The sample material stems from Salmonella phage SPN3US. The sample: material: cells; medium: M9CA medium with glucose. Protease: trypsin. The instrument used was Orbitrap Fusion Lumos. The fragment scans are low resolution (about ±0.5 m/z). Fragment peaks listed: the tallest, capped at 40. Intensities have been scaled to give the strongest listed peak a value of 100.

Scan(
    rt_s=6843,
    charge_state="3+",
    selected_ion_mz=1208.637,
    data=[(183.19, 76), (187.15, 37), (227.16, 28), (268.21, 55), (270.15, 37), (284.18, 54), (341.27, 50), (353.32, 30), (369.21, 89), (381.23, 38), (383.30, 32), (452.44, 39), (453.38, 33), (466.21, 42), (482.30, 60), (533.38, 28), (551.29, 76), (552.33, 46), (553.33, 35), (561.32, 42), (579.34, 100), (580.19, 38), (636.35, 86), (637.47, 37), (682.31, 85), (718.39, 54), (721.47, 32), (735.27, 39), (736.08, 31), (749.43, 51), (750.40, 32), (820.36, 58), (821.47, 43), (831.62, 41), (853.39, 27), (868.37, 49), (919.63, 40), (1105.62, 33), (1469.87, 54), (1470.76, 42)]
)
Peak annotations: y6 (718.39), y7 +I (831.62), y13 (1469.87), b2 +[-17.0265]-QA (183.19), b4 +GE (369.21), b5 +P (466.21), b6 +L (579.34), b7 +G (636.35), b8 +I (749.43), b11 +AVW (1105.62), b6-H2O (561.32), y17^2+ or b10 (919.63), b6 iso1 (580.19), b7 iso1 (637.47), b8 iso1 (750.40), y13 iso1 (1470.76)
Top candidate: [-17.0265]-QAGEPLGIAVWPVGLDAEPTAVPVQQSVITAEIER (confidence 90%)
Modifications: cyclisation to pyroglutamate on the N-terminus; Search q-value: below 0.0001